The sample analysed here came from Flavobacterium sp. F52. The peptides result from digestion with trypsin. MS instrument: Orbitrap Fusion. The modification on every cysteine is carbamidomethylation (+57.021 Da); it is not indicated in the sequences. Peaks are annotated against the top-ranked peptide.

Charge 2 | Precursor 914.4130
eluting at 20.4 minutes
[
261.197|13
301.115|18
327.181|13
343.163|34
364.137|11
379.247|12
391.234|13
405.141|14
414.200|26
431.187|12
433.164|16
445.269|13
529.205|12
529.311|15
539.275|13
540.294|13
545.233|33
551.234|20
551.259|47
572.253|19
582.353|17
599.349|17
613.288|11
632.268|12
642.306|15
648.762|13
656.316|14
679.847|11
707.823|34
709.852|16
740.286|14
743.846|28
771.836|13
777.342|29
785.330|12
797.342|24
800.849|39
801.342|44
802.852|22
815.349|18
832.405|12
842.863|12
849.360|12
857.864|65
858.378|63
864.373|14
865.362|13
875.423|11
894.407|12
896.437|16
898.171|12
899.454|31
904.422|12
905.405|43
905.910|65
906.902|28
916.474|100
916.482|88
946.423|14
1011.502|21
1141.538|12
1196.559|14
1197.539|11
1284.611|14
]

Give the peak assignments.
m/z 905.910: parent-NH3^2+
m/z 857.864: y15^2+
m/z 551.259: y4
m/z 905.405: parent-H2O^2+
m/z 800.849: y14^2+
m/z 343.163: b3
m/z 707.823: y12^2+
m/z 545.233: b5
m/z 414.200: b4
m/z 301.115: int NDA
m/z 642.306: y11^2+
m/z 1196.559: y10
m/z 946.423: b9
m/z 405.141: int DAMS
m/z 865.362: y7-NH3
m/z 391.234: y3
m/z 632.268: b6
m/z 849.360: y15-NH3^2+

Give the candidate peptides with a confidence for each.
INDAMSGEKETTCMLK 99%